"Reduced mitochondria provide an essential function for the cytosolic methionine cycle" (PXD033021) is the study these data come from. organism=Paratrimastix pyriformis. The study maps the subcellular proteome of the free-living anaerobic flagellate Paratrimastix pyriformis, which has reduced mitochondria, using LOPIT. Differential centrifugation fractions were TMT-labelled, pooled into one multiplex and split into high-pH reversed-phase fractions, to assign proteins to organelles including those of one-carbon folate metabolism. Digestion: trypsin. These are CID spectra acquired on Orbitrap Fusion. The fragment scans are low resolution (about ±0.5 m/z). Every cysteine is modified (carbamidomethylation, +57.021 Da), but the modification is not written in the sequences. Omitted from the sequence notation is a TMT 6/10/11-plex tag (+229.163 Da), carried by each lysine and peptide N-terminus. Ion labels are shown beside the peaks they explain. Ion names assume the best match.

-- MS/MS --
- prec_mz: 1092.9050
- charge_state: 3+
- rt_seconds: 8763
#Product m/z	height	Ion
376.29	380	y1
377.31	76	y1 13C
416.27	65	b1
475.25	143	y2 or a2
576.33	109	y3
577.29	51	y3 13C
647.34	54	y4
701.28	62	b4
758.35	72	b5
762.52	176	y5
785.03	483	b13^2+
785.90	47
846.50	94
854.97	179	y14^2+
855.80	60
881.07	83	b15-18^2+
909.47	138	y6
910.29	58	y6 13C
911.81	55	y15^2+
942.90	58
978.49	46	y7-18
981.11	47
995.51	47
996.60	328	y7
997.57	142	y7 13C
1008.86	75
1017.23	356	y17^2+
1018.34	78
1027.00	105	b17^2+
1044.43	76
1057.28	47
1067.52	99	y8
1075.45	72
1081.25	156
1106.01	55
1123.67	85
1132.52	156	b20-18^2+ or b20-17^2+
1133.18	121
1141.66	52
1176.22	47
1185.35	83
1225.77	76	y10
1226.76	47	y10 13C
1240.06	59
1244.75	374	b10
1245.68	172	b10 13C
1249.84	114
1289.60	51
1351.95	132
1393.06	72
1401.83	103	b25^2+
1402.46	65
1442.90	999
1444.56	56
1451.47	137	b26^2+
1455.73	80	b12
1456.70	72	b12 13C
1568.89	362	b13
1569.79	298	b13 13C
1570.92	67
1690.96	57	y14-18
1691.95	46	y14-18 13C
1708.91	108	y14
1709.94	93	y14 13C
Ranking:
- WSPTGPSTSNPNLPLCLGTASFDATVK (confidence 0.99)
Chemical formula: C140[13C]8H232N34[15N]2O45S | Calculated mass: 3275.6902 Da | Backbone bonds with an ion: 15 of 26 | Order taken from the database: S2-T4, P6-N10, P11-N12, P14-L17, G18-T19